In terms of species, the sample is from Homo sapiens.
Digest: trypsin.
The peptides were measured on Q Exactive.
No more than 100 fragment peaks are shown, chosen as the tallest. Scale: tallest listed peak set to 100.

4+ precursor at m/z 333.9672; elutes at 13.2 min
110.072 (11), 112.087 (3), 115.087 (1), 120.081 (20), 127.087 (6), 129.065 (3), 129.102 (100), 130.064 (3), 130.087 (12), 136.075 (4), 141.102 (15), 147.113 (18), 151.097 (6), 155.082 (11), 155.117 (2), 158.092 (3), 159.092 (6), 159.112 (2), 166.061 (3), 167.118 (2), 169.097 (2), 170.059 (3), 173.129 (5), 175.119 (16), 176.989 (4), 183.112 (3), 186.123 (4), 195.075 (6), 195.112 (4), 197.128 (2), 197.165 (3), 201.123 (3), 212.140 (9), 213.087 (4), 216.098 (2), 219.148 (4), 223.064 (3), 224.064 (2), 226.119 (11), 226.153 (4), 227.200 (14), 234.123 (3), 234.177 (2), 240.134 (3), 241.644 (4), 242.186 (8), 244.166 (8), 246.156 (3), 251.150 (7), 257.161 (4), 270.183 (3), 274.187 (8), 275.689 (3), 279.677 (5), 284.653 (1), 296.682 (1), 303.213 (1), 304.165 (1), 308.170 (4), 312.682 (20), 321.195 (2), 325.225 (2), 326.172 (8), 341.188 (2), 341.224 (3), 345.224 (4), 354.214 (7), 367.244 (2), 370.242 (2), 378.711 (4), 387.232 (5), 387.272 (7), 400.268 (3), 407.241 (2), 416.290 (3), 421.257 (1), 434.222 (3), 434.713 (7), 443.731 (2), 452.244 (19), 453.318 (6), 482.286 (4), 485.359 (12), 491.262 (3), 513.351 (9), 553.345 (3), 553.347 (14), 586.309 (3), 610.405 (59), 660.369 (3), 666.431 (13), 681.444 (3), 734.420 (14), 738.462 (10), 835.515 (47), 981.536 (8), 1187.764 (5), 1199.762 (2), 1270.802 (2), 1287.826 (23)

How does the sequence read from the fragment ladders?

The precursor ion (m/z 333.9672, charge 4+) has a neutral mass of 1331.840 Da.

y series | from C-terminus | start H2O + H+ (19.018):
y1 147.113: +128.095 = K
y2 244.166: +97.053 = P
y3 400.268: +156.102 = R
y4 513.351: +113.083 = L/I
y5 610.405: +97.054 = P
y6 681.444: +71.039 = A
y7 738.462: +57.018 = G
y8 835.515: +97.053 = P
From the final y ion to the full peptide (MH+): 497.33 = a gap, left open

From a start of one proton (1.007), the b ions read from the N-terminal end:
b1 129.065: +128.058 = A with the terminal +57.02
b2 257.161: +128.096 = K
b3 370.242: +113.081 = L/I

b 370.242 plus y 835.515 differs from the neutral mass plus two protons by 128.10 = K

The peptide comes out as [+57.0215]-AKLKPGAPLRPK, calculated mass 1331.840 Da. Telling L from I takes more than these masses.

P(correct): 85%
Explained peaks:
112.087,imm R-NH3
120.081,b2-H2O++
129.065,b1+
129.102,y1-H2O+
130.087,y1-NH3+
147.113,y1+
226.119,int. PGA
226.153,y2-H2O+
240.134,b2-NH3+
244.166,y2+
257.161,b2+
341.224,y6++
354.214,int. KPGA
367.244,int. PLR
370.242,b3+
400.268,y3+
513.351,y4+
610.405,y5+
681.444,y6+
738.462,y7+
835.515,y8+
1187.764,y11-NH3+